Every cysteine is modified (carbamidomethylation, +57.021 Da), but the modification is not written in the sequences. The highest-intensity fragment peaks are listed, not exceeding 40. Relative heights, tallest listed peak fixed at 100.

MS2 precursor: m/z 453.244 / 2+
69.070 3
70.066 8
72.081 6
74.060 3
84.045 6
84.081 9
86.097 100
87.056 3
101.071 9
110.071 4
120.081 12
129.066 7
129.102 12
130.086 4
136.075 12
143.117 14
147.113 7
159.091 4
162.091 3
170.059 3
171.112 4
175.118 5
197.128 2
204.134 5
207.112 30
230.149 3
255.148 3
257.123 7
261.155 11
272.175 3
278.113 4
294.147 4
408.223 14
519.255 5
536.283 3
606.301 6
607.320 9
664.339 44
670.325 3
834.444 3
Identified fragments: 147.113: y1 | 204.134: y2 | 261.155: y3 | 408.223: y4 | 536.283: y5 | 607.320: y6 | 664.339: y7 | 834.444: y9 | 129.066: b2 | 129.102: y1-H2O | 130.086: y1-NH3 | 519.255: y5-NH3 | 101.071: a2 | 143.117: int(GI-CO) | 171.112: int(GI) | 257.123: int(GAQ) | 84.045: imm Q-NH3 | 84.081: imm K-NH3 | 86.097: imm L/I | 120.081: imm F
Best hit: AGIGAQFGGK - 99%
Elemental formula: C40H64N12O12
Intensity explained: 72%
Bond coverage: 9 of 9
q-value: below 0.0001
Neutral mass: 904.473 Da
Order not shown by the fragments: none

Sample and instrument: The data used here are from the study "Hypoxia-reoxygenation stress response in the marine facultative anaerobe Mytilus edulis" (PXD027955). In terms of species, the sample is from Mytilus edulis. Proteins were proteolysed with trypsin. Run on Q Exactive.